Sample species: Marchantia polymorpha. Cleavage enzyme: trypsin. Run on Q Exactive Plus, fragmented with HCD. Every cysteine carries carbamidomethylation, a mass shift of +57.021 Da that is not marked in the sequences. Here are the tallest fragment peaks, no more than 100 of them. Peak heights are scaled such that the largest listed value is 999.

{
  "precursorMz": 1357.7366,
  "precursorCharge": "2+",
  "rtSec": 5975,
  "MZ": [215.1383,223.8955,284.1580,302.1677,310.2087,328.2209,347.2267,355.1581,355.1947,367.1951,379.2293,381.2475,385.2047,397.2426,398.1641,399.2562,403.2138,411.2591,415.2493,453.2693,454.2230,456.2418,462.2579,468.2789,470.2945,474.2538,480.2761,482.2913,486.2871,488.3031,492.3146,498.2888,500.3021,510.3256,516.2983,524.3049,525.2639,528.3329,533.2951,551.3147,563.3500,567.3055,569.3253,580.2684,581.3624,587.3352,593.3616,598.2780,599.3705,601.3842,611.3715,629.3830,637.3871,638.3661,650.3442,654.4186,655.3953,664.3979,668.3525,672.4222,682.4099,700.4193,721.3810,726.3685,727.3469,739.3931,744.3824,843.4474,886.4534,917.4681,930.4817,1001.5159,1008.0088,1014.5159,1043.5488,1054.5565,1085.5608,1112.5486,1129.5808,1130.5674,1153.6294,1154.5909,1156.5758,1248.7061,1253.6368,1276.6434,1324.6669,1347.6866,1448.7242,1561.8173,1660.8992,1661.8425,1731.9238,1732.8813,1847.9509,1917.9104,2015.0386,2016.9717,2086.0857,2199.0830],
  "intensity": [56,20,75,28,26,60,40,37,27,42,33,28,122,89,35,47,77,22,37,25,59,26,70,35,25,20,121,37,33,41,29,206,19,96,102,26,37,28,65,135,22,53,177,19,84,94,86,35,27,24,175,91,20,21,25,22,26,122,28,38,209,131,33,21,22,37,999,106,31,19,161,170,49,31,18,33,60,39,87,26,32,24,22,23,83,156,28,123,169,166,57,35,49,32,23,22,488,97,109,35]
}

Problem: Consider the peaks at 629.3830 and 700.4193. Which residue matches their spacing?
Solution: A gap of 71.0363 fits alanine (A), residue mass 71.0371.

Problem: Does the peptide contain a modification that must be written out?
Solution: No, none to report.

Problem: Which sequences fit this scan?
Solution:
- TSITLLAPADAVLTAFQASVPNADTVK (confidence 99%)

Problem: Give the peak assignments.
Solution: 215.1383 -> IT internal, 284.1580 -> b3-H2O, 302.1677 -> b3, 310.2087 -> ITL-H2O internal, 328.2209 -> ITL internal, 347.2267 -> y3, 355.1581 -> APAD internal, 355.1947 -> ASVP internal, 385.2047 -> b4-H2O, 398.1641 -> PNAD internal, 399.2562 -> TLLA internal, 403.2138 -> b4, 415.2493 -> SITL internal, 454.2230 -> PADAV internal, 462.2579 -> y4, 488.3031 -> a5, 498.2888 -> b5-H2O, 516.2983 -> b5, 533.2951 -> y5, 598.2780 -> PNADTV internal, 601.3842 -> a6, 611.3715 -> b6-H2O, 629.3830 -> b6, 672.4222 -> a7, 682.4099 -> b7-H2O, 700.4193 -> b7, 726.3685 -> y7-H2O, 727.3469 -> y7-NH3, 744.3824 -> y7, 843.4474 -> y8, 930.4817 -> y9, 1001.5159 -> y10, 1008.0088 -> y20^2, 1043.5488 -> y21^2, 1054.5565 -> b11, 1112.5486 -> y11-NH3, 1129.5808 -> y11, 1153.6294 -> b12, 1248.7061 -> b13-H2O, 1276.6434 -> y12, 1347.6866 -> y13, 1448.7242 -> y14, 1561.8173 -> y15, 1660.8992 -> y16, 1731.9238 -> y17, 2015.0386 -> y20, 2086.0857 -> y21

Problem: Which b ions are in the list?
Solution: b3, b4, b5, b6, b7, b11 and b12.

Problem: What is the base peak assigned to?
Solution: For m/z 744.3824, the assignment is y7: the last 7 residues (PNADTVK), charge 1+.